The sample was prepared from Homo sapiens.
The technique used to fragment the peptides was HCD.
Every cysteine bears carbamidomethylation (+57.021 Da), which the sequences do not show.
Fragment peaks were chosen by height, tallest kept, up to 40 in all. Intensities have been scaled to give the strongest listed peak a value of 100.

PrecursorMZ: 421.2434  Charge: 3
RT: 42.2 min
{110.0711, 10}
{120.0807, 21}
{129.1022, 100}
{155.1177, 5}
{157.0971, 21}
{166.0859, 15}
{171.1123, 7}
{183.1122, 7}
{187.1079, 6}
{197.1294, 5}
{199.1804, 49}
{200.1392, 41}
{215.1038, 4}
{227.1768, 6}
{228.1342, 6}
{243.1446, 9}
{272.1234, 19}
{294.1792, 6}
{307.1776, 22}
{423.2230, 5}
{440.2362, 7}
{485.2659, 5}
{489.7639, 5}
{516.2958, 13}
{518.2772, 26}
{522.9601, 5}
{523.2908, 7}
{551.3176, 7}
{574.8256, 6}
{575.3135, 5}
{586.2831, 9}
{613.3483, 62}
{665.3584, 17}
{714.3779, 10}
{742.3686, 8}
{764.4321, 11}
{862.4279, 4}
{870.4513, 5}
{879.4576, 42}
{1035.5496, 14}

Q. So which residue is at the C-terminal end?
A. Residue: phenylalanine (F).

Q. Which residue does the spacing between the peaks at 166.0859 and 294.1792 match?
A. Spacing 128.0933 -> lysine (K), residue mass 128.0950.

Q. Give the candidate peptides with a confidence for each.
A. IIGVDVNKEKF
Assignment confidence: almost certain

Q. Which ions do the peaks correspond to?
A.
F immonium: 120.0807
y1+: 166.0859
a2+: 199.1804
b2+: 227.1768
int(GVD): 272.1234
y2+: 294.1792
y3+: 423.2230
y7++: 440.2362
y8++: 489.7639
y9++: 518.2772
y4+: 551.3176
y10++: 574.8256
y5+: 665.3584
y6+: 764.4321
y7-NH3+: 862.4279
y7+: 879.4576
y9+: 1035.5496

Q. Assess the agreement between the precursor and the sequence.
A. The calculated value is m/z 421.2432, and the resulting error is +0.5 ppm.

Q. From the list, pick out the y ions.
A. y1, y2, y3, y4, y5, y6, y7, y8, y9 and y10.